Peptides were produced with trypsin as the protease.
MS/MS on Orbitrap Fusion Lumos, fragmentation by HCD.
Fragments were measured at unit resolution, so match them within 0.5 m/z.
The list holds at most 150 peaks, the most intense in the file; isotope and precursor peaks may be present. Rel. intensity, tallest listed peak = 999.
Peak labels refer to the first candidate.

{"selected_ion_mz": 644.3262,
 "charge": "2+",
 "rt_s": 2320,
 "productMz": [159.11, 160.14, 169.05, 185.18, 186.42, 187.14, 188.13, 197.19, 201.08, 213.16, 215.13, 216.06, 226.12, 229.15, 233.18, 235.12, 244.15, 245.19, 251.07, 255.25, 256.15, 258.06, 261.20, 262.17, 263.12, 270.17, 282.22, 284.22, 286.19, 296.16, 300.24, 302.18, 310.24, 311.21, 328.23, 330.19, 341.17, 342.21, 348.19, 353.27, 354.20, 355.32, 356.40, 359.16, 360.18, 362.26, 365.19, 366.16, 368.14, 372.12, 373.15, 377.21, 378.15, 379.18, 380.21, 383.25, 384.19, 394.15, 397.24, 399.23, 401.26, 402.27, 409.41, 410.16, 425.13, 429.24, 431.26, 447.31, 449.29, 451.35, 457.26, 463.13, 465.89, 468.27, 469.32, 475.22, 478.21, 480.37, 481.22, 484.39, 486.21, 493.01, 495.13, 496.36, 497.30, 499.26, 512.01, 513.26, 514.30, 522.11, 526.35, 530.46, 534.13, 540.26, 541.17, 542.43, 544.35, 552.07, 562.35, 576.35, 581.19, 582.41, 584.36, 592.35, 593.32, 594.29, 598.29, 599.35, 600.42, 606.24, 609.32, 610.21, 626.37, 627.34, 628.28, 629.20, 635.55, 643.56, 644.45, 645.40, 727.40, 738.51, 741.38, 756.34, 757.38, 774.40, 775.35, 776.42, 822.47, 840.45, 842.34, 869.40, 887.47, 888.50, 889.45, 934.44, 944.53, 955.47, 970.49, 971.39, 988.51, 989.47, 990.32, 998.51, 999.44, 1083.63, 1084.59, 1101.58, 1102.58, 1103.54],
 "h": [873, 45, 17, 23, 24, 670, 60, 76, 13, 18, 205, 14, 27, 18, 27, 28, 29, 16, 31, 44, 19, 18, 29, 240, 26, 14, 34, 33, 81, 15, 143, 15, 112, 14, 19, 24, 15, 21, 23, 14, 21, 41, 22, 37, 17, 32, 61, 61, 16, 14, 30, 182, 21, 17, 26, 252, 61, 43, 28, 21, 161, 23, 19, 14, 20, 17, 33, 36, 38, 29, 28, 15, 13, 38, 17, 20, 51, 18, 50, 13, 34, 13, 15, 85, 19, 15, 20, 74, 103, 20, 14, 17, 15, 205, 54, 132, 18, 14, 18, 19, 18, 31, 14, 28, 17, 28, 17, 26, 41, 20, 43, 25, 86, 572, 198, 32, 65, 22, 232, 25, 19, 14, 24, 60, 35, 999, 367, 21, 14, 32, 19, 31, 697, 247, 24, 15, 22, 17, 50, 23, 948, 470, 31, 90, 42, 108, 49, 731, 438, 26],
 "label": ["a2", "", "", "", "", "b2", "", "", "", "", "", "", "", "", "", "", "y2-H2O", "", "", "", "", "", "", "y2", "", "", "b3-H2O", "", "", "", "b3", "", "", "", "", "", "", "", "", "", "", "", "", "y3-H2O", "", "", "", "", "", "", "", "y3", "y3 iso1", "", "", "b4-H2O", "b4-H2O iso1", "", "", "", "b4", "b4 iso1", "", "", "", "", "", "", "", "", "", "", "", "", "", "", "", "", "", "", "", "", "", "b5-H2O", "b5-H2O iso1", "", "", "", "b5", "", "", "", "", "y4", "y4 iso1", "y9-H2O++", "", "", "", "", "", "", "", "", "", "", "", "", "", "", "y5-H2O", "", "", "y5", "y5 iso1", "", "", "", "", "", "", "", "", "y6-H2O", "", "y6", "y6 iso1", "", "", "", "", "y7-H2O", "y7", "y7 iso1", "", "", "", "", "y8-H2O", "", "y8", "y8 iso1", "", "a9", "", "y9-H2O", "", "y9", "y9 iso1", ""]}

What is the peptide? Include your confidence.
SVLTLFSYDDK
Chance of being right: 99%

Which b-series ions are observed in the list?
b2, b3, b4 and b5.

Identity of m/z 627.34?
m/z: 627.34 | Ion: y5 | Description: the last 5 residues (SYDDK), charge 1+

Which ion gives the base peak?
You are looking at y6 at m/z 774.40, which corresponds to the last 6 residues (FSYDDK), charge 1+.